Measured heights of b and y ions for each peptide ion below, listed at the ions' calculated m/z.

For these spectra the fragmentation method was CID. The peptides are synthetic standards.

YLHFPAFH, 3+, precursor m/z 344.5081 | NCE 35
> '156.077': 10 <y1>
> '207.610': 2 <b3++>
> '236.121': 59 <y4++>
> '277.155': 7 <b2>
> '281.145': 29 <b4++>
> '303.145': 16 <y2>
> '309.655': 34 <y5++>
> '329.671': 14 <b5++>
> '365.190': 3 <b6++>
> '374.182': 21 <y3>
> '378.185': 57 <y6++>
> '414.214': 64 <b3>
> '434.727': 100 <y7++>
> '471.235': 64 <y4>
> '561.282': 13 <b4>
> '618.303': 8 <y5>
> '729.372': 2 <b6>

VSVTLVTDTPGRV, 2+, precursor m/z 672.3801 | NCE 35
> '274.187': 2 <y2>
> '331.209': 2 <y3>
> '387.224': 4 <b4>
> '428.262': 76 <y4>
> '500.308': 19 <b5>
> '529.309': 34 <y5>
> '579.330': 7 <y11++>
> '599.376': 26 <b6>
> '613.841': 60 <b12++>
> '622.846': 3 <y12++>
> '644.336': 36 <y6>
> '700.424': 7 <b7>
> '745.384': 100 <y7>
> '815.451': 16 <b8>
> '844.452': 82 <y8>
> '916.499': 36 <b9>
> '957.536': 16 <y9>
> '1013.551': 1 <b10>
> '1058.584': 14 <y10>
> '1070.573': 2 <b11>
> '1157.652': 2 <y11>

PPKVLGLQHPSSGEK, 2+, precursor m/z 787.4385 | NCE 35
> '323.208': 15 <b3>
> '333.177': 7 <y3>
> '420.209': 11 <y4>
> '422.276': 9 <b4>
> '435.209': 2 <y8++>
> '485.795': 5 <b9++>
> '491.751': 4 <y9++>
> '507.241': 16 <y5>
> '520.262': 5 <y10++>
> '534.322': 2 <b10++>
> '535.360': 20 <b5>
> '576.804': 9 <y11++>
> '577.838': 7 <b11++>
> '592.382': 9 <b6>
> '604.294': 100 <y6>
> '621.354': 9 <b12++>
> '626.338': 7 <y12++>
> '649.864': 7 <b13++>
> '690.386': 45 <y13++>
> '705.466': 40 <b7>
> '714.386': 76 <b14++>
> '738.912': 73 <y14++>
> '741.353': 42 <y7>
> '833.524': 31 <b8>
> '869.411': 13 <y8>
> '970.583': 98 <b9>
> '982.495': 15 <y9>
> '1039.517': 64 <y10>
> '1067.636': 7 <b10>
> '1152.601': 42 <y11>
> '1154.668': 5 <b11>
> '1241.700': 5 <b12>
> '1251.669': 20 <y12>
> '1298.722': 4 <b13>
> '1379.764': 9 <y13>
> '1427.764': 5 <b14>

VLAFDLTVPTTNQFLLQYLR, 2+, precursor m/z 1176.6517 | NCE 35
> '451.266': 2 <y3>
> '546.292': 2 <b5>
> '579.325': 3 <y4>
> '659.376': 3 <b6>
> '692.409': 3 <y5>
> '747.409': 3 <y12++>
> '760.424': 3 <b7>
> '805.493': 2 <y6>
> '859.492': 12 <b8>
> '952.561': 2 <y7>
> '1070.575': 1 <y18++>
> '1080.620': 2 <y8>
> '1127.118': 2 <y19++>
> '1158.641': 11 <b11>
> '1194.663': 2 <y9>
> '1295.711': 2 <y10>
> '1396.758': 2 <y11>
> '1493.811': 100 <y12>
> '1592.880': 5 <y13>
> '1693.927': 4 <y14>